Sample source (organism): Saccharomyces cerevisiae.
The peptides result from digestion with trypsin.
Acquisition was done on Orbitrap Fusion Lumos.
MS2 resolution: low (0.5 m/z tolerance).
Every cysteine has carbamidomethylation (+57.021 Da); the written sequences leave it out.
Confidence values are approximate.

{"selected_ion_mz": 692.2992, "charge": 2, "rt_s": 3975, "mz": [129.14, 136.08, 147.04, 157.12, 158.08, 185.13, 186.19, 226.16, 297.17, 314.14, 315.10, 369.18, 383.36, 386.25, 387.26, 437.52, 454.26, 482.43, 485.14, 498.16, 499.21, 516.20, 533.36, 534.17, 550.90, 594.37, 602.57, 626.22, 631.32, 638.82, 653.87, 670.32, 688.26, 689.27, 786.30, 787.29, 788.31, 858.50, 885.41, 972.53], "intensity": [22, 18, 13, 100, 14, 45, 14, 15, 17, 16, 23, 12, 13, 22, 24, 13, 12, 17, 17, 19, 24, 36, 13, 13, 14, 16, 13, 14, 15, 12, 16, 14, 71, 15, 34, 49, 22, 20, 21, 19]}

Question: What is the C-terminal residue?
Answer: K, that is, lysine.

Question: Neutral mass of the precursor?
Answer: 1382.584 Da. Working: subtract the proton mass 1.00728 from the m/z, then multiply by 2.

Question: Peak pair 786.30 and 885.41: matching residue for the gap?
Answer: Gap: 99.11 | Match: valine (V) | Residue mass: 99.07

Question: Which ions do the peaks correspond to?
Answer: 147.04 [y1+], 485.14 [y4+], 786.30 [y7+], 885.41 [y8+], 185.13 [b2+], 499.21 [b5+], 129.14 [y1-H2O+], 387.26 [y4-H3PO4+], 516.20 [y5-H3PO4+], 631.32 [y6-H3PO4+], 688.26 [y7-H3PO4+], 787.29 [y8-H3PO4+], 858.50 [y9-H3PO4+], 972.53 [y10-H3PO4+], 157.12 [a2+], 297.17 [y2-NH3+ or b3-NH3+], 314.14 [y2+ or b3+], 689.27 [y7-H3PO4+ isotope], 788.31 [y8-H3PO4+ isotope]

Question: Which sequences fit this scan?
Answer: ALENAVGDEGNS(+79.97)K
Confidence in the match: secure
Other candidates: nothing close

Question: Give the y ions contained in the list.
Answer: y1, y4, y7 and y8.

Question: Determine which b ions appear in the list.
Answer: b2 and b5.